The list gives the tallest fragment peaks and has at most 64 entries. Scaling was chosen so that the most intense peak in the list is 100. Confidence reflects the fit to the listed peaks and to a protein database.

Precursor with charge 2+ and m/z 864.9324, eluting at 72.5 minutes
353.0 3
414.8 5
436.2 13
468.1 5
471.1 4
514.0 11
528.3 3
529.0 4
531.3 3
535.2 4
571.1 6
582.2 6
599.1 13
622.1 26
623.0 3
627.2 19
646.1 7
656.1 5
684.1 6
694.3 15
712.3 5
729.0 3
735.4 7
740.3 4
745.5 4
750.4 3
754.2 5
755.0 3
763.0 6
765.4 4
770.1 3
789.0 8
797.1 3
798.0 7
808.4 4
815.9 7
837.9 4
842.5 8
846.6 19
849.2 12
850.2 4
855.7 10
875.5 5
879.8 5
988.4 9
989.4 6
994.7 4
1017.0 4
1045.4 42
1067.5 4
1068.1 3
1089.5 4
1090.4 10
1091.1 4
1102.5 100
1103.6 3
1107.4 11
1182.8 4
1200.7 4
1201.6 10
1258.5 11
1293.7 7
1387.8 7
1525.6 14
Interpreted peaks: 436.2 is y4, 535.2 is y5 +V, 622.1 is y6 +S, 735.4 is y7 +I, 849.2 is y8 +N, 1045.4 is y10 +PV, 1102.5 is y11 +G, 1201.6 is y12 +V, 1258.5 is y13 +G, 1387.8 is y14 +E, 694.3 is y14^2+, 808.4 is y15^2+ +C[+125.0477], 471.1 is b3 +IC[+125.0477]E, 528.3 is b4 +G, 627.2 is b5 +V, 684.1 is b6 +G, 1107.4 is b10, 1089.5 is b10-18, 1090.4 is b10-17, 599.1 is a5, 656.1 is a6, 855.7 is precursor-18^2+, 623.0 is y6 iso1, 850.2 is y8 iso1, 1103.6 is y11 iso1
Sequence: IC[+125.0477]EGVGPVNISVSSSR - leaning, 75%; LC[+125.0477]EGVGPVNISVSSSR - doubtful, 25%

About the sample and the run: enzyme=trypsin. The measurements used Orbitrap Fusion Lumos as the mass spectrometer and CID for fragmentation. Fragment tolerance: 0.5 m/z.